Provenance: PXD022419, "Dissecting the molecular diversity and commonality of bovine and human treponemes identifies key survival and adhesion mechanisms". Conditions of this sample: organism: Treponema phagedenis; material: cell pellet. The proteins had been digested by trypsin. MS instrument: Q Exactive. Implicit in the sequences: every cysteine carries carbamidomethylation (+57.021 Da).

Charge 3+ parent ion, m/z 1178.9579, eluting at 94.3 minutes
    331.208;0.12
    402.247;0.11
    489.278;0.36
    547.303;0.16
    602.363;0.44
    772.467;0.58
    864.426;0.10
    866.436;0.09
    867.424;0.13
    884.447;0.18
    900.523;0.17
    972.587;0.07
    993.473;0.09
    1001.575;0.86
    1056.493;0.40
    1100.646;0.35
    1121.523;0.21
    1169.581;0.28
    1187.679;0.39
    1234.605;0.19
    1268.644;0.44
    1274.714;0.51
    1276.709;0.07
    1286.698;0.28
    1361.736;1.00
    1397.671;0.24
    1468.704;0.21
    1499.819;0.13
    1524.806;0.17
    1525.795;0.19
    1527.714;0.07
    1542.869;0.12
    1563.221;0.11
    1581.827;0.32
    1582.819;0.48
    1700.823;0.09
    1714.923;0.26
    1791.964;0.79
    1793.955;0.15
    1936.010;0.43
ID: LGNSDVAQVGDIVFAIGSPLGYSSSVTQGIISAVGR
Conf.: high, 99%
Mods: none
Chemical formula: C155H252N42O52
Mass error: +4.3 ppm
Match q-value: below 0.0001
Protein match: Do family serine endopeptidase (FUT82_02860, A0A0B7GXS8)
Location: 191-226
Observed mass: 3533.852 Da
Peak identities: y3 (331.208), y4 (402.247), y5 (489.278), y6 (602.363), y8 (772.467), b9-H2O (866.436), b9-NH3 (867.424), b9 (884.447), y9 (900.523), y10 (1001.575), b11 (1056.493), y11 (1100.646), b12 (1169.581), y12 (1187.679), b13 (1268.644), y13 (1274.714), y14 (1361.736), y15 (1524.806), y16 (1581.827), b16-NH3 (1582.819), y18 (1791.964), y20 (1936.010)